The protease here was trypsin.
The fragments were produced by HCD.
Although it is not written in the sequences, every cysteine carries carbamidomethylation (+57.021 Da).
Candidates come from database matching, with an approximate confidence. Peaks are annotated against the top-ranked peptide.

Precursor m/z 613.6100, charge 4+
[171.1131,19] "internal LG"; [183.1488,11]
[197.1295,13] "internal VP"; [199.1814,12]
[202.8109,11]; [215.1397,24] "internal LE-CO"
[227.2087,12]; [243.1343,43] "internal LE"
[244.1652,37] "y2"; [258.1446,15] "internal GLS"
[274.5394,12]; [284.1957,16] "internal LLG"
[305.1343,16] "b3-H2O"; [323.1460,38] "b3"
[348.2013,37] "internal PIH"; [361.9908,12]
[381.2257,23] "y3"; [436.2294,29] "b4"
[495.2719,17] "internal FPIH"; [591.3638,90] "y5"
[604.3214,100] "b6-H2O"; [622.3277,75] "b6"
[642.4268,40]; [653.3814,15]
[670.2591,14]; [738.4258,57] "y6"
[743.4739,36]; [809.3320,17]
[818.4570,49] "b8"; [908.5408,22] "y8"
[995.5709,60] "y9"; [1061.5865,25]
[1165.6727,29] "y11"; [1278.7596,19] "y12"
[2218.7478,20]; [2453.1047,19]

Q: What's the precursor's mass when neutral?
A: 2450.411 Da, the result of (m/z minus 1.00728) times 4.

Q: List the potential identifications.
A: NAHISVPVLELLGLSGLFPIHPK
How sure: 99%

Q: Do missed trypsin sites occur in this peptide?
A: It has none.